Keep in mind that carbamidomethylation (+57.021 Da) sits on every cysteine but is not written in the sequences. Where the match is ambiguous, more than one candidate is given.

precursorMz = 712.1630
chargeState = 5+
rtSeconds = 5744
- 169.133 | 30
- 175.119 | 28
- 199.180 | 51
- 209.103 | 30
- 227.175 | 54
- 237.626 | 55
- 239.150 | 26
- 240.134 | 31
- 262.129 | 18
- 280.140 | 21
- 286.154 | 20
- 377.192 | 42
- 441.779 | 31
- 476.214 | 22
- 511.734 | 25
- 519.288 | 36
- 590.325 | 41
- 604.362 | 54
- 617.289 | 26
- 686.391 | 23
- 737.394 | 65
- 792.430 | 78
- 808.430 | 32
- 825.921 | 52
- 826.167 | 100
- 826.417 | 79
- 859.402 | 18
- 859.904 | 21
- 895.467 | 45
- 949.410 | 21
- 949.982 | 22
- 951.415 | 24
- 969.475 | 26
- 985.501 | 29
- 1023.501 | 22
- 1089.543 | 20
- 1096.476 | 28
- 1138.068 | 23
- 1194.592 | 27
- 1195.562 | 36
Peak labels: 792.430 is y13++; 377.192 is internal APAH; 240.134 is b2-NH3; 985.501 is y17++; 175.119 is y1; 1194.592 is b11-NH3; 239.150 is b2-H2O; 686.391 is y11++; 1138.068 is y20++; 949.982 is y16++; 280.140 is internal AHA; 1089.543 is y19++
Ranking: {"KQPVMRPSDATAPAHAEADPDQERIEIPAFLR": "low, 60%"}
Measured neutral mass: 3555.779 Da

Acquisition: The study covers Alteromonas macleodii and Ruegeria pomeroyi DSS-3. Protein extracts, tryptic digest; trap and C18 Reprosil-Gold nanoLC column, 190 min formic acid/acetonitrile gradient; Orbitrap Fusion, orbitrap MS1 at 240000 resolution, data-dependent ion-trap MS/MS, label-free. Experimental condition: strain: DSS-3; material: cells; medium: glucose + acetate. Digestion was done with trypsin. MS instrument: Orbitrap Fusion.